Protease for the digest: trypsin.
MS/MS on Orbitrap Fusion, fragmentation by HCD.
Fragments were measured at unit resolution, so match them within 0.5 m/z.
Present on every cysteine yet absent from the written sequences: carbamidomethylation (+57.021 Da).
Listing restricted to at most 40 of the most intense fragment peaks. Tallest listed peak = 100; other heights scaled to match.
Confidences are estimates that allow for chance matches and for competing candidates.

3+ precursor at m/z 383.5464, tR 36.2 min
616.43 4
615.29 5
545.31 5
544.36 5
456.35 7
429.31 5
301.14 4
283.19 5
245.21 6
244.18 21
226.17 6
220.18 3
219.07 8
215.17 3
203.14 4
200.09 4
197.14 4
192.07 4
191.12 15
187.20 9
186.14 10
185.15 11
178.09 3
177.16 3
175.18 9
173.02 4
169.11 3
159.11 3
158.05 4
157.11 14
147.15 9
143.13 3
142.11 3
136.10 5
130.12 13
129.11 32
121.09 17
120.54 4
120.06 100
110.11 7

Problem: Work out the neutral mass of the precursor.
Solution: Using (m/z − 1.00728) × 3, the mass is 1147.617 Da.

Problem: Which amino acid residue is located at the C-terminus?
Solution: It is lysine (K).

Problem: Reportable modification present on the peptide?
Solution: Nope.

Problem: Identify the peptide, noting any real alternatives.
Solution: FALTTADGKPK
How sure: 99%
Other possibilities: none

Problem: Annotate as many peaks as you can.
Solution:
120.06: F immonium
129.11: y1-H2O
244.18: y2
191.12: a2
147.15: y1
219.07: b2
226.17: y2-H2O
615.29: y6
544.36: y5
429.31: y4
215.17: y4(2+)

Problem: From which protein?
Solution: Carbohydrate kinase PfkB domain-containing protein (AB1Y20_022860, A0AB34JC80), residues 362 to 372.

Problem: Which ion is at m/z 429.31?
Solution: The peak at m/z 429.31 comes from y4, that is, the last 4 residues (GKPK), charge 1+.

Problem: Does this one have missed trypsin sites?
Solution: No missed sites.

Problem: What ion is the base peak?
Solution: That peak, m/z 120.06, is F immonium: the immonium ion of phenylalanine.